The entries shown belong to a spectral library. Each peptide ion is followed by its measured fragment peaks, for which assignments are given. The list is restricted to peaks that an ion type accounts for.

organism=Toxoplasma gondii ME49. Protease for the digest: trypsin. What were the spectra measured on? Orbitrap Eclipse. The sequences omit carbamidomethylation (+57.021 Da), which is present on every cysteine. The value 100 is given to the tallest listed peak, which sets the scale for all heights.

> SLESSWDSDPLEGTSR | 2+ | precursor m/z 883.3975
* 102.055=1 [immonium E]
* 159.091=7 [immonium W]
* 173.128=32 [a2]
* 175.118=4 [y1]
* 199.071=4 [int(ES-H2O)]
* 201.123=22 [b2]
* 217.080=4 [int(ES)]
* 243.134=2 [int(LE)]
* 302.116=3 [int(WD)]
* 312.155=4 [b3-H2O]
* 330.166=13 [b3]
* 389.145=4 [int(SWD)]
* 417.196=3 [b4]
* 420.220=18 [y4]
* 486.221=3 [b5-H2O]
* 549.263=8 [y5]
* 662.340=3 [y6]
* 759.400=100 [y7]
* 874.430=12 [y8]
* 961.459=32 [y9]
* 1058.470=6 [y10-H2O]
* 1076.484=41 [y10]
* 1262.567=34 [y11]
* 1349.594=23 [y12]
* 1436.630=30 [y13]
* 1565.673=7 [y14]
Estimated probability: 0.99

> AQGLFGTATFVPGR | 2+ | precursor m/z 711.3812
* 120.080=11 [immonium F]
* 175.118=10 [y1]
* 183.076=10 [b2-NH3]
* 200.102=22 [b2]
* 240.098=5 [b3-NH3]
* 257.124=41 [b3]
* 299.172=4 [int(QGL)]
* 312.168=5 [y3-NH3]
* 318.178=3 [int(GLF)]
* 329.193=50 [y3]
* 342.213=15 [a4]
* 370.210=6 [b4]
* 428.261=14 [y4]
* 575.330=8 [y5]
* 676.375=22 [y6]
* 747.412=27 [y7]
* 848.463=16 [y8]
* 887.479=6 [y9-H2O]
* 905.483=82 [y9]
* 1034.531=5 [y10-H2O]
* 1052.551=100 [y10]
* 1165.641=9 [y11]
* 1204.640=7 [y12-H2O]
* 1222.654=49 [y12]
Estimated probability: 0.99